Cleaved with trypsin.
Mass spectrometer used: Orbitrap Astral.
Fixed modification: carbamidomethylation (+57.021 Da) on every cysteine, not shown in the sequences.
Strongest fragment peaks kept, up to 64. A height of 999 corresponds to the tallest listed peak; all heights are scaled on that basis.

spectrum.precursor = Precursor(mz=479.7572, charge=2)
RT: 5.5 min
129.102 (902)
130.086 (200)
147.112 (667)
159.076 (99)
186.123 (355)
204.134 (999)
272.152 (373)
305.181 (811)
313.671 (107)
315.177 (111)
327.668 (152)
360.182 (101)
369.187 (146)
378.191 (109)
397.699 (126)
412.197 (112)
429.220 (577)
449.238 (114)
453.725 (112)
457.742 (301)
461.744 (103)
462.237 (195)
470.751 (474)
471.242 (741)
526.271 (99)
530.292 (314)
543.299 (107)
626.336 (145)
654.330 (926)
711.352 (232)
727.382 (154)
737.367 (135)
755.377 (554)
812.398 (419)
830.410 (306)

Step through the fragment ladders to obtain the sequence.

Since the precursor at m/z 479.7572 has charge 2+, its neutral mass is 957.500 Da.

y series, reading in from the C-terminus, initial value water plus a proton (19.018):
y1 147.112: +128.094 = K
y2 204.134: +57.022 = G
y3 305.181: +101.047 = T
y5 530.292: +225.111 = maybe P + Q; order not shown
Subtracting the last y ion from MH+: 428.22 = residues left unassigned

In the b series, reading runs from the N-terminus and begins at a proton (1.007):
b2 159.076: +158.069 = maybe A + S, or G + T; order not shown
b3 315.177: +156.101 = R
b4 429.220: +114.043 = N
b5 526.271: +97.051 = P
b6 654.330: +128.059 = Q
b7 755.377: +101.047 = T
b8 812.398: +57.021 = G
How far from the last b ion to MH+ minus water? 128.10 = K

Together the steps give [158.069 Da]RNPQTGK, with each open stretch written as its mass.

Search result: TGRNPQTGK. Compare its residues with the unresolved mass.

The gap of 158.069 is TG, calculated 158.069.
Its calculated mass is 957.499 Da, and the precursor gives 957.500.

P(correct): 99%
Explained peaks: y1-H2O = 129.102 | y1-NH3 = 130.086 | y1 = 147.112 | b2 = 159.076 | y2-H2O = 186.123 | y2 = 204.134 | y3 = 305.181 | b3 = 315.177 | b6++ = 327.668 | b7-H2O++ = 369.187 | b7++ = 378.191 | b8-H2O++ = 397.699 | b4-NH3 = 412.197 | b4 = 429.220 | parent-H2O++ = 470.751 | parent-NH3++ = 471.242 | b5 = 526.271 | y5 = 530.292 | a6 = 626.336 | b6 = 654.330 | a7 = 727.382 | b7-H2O = 737.367 | b7 = 755.377 | b8 = 812.398